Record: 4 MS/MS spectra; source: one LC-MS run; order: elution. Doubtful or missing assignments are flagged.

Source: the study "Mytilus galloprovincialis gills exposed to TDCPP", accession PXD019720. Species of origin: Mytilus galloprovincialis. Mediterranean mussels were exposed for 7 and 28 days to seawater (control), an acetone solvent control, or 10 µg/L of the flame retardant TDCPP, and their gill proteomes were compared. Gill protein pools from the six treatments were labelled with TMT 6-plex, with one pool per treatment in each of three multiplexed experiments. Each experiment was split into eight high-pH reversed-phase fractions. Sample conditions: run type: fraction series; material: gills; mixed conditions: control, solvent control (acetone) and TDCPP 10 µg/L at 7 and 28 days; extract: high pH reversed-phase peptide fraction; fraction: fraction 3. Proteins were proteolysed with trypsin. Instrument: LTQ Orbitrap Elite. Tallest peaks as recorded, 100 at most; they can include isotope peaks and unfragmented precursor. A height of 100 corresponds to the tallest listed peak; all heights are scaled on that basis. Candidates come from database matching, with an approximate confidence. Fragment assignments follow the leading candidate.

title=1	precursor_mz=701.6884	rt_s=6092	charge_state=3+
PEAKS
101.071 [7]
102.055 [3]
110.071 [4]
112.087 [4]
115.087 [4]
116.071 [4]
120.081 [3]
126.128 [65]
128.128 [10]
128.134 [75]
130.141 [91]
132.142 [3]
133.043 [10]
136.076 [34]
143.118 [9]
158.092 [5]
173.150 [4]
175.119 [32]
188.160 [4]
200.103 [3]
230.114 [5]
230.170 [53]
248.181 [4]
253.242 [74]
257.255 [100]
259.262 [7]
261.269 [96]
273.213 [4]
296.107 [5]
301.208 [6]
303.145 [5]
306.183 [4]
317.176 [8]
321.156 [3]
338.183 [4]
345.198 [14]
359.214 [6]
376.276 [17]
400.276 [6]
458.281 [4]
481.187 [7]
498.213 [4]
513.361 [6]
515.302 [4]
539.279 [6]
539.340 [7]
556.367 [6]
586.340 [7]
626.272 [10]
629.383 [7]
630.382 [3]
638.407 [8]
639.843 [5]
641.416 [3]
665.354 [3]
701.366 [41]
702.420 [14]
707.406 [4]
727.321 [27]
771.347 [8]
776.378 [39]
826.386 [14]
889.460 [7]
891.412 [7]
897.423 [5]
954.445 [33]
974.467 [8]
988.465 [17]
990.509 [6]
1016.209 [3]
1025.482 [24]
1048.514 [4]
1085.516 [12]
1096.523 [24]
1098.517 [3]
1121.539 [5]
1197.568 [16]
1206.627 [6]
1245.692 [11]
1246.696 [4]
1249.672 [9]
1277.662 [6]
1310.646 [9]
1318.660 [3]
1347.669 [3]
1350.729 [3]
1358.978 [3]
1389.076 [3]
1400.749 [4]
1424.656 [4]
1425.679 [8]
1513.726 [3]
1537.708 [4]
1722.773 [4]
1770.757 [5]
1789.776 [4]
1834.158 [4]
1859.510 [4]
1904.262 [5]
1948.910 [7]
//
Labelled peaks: y1 +R = 175.119, y2 +Y = 338.183, y3 +C[Carbamidomethyl] = 498.213, y4 +Q = 626.272, y5 +T = 727.321, y6 +V = 826.386, y7 +A = 897.423, y8 +G = 954.445, y9 +A = 1025.482, y10 +A = 1096.523, y11 +T = 1197.568, y12 +L = 1310.646, y13 +D = 1425.679, b1 +[TMT6plex]-E = 359.214, b9 = 1206.627, b10 +A = 1277.662, y1-NH3 = 158.092, y2-NH3 = 321.156, y3-NH3 = 481.187, b4-NH3 = 776.378, b5-NH3 = 889.460, b6-NH3 = 990.509, a10 = 1249.672, internal AAG = 200.103, immonium Q = 101.071, immonium E = 102.055, immonium R-NH3 = 112.087, immonium C(cam) = 133.043, immonium Y = 136.076, tag ion = 230.170, reporter ion = 126.128, reporter ion = 128.128, reporter ion = 128.134, reporter ion = 130.141
Peptide matches:
* [TMT6plex]-EYRDLTAAGAVTQC[Carbamidomethyl]YR, 0.99

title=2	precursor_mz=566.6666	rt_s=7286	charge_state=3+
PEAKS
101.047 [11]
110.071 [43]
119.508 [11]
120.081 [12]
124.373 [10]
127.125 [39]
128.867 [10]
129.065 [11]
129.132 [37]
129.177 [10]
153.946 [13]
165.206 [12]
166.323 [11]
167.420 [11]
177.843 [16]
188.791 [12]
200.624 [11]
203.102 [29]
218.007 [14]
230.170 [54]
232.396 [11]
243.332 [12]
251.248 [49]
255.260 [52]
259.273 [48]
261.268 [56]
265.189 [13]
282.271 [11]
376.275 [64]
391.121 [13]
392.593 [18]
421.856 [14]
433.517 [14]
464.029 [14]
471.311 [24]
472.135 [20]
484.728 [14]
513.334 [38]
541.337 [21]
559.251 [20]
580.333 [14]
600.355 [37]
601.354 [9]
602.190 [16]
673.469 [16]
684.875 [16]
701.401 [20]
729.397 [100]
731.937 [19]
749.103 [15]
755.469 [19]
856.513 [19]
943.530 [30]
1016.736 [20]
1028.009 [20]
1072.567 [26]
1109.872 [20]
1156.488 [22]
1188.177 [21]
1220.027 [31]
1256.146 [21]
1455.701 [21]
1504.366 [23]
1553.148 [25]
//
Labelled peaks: y1 +K[TMT6plex] = 376.275, y2 +H = 513.334, y4 +EL = 755.469, y5 +T = 856.513, b2 +[TMT6plex]-LQ = 471.311, b3 +E = 600.355, b4 +E = 729.397, b6 +LT = 943.530, b7 +E = 1072.567, a4 = 701.401, immonium H = 110.071, tag ion = 230.170, reporter ion = 127.125, reporter ion = 129.132, b3 13C = 601.354
Peptide matches:
* [TMT6plex]-LQEELTELHK[TMT6plex], 0.99

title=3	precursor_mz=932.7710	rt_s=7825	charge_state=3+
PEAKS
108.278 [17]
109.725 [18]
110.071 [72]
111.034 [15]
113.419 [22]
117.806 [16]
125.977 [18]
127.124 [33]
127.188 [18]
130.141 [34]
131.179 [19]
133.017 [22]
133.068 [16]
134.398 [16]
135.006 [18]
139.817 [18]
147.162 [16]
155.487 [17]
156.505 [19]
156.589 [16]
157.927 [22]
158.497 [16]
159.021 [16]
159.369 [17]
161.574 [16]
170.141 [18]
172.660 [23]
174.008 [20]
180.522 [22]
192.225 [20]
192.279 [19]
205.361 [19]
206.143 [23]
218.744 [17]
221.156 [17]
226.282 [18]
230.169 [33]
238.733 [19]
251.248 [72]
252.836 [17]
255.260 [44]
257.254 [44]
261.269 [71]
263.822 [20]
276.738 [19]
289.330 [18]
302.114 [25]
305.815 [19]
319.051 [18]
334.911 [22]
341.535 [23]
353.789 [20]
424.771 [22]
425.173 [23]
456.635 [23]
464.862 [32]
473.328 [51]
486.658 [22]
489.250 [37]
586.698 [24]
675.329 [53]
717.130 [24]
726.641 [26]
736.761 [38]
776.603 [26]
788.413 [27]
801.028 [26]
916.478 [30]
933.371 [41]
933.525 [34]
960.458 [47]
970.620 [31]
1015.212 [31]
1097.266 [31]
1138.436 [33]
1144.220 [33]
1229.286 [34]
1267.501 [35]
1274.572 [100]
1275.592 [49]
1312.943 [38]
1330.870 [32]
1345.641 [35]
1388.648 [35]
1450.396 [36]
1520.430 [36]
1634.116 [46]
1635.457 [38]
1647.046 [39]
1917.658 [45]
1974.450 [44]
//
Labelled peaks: y2 +PK[TMT6plex] = 473.328, b3 +[TMT6plex]-GSD = 489.250, b4 +W = 675.329, b5 +L = 788.413, b7 +GD = 960.458, b10 +QDA = 1274.572, y9-CH4SO = 1345.641, immonium H = 110.071, tag ion = 230.169, reporter ion = 127.124, reporter ion = 130.141
Peptide matches:
* [TMT6plex]-GSDWLGDQDAIHYM[Oxidation]C[Carbamidomethyl]EEAPK[TMT6plex], 0.90

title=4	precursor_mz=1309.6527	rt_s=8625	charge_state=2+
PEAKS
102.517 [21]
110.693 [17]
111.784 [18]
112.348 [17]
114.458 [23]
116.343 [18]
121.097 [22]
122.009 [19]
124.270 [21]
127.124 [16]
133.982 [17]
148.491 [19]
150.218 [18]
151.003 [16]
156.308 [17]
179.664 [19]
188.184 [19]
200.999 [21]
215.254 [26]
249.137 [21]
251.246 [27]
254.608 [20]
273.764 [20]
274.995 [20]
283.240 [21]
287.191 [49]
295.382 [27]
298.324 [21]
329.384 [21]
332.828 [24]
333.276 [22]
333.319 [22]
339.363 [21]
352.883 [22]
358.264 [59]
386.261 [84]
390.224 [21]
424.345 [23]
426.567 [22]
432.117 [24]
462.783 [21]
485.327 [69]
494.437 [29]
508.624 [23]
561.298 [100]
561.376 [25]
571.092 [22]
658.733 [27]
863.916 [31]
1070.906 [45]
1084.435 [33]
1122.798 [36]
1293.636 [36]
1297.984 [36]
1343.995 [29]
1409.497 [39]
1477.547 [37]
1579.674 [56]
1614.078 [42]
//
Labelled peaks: y5 = 561.298, b1 +[TMT6plex]-G = 287.191, b2 +V = 386.261, b3 +V = 485.327, a2 = 358.264, reporter ion = 127.124
Peptide matches:
* [TMT6plex]-GVVPLAGTDNEC[Carbamidomethyl]TTQGLDGLSER, 0.60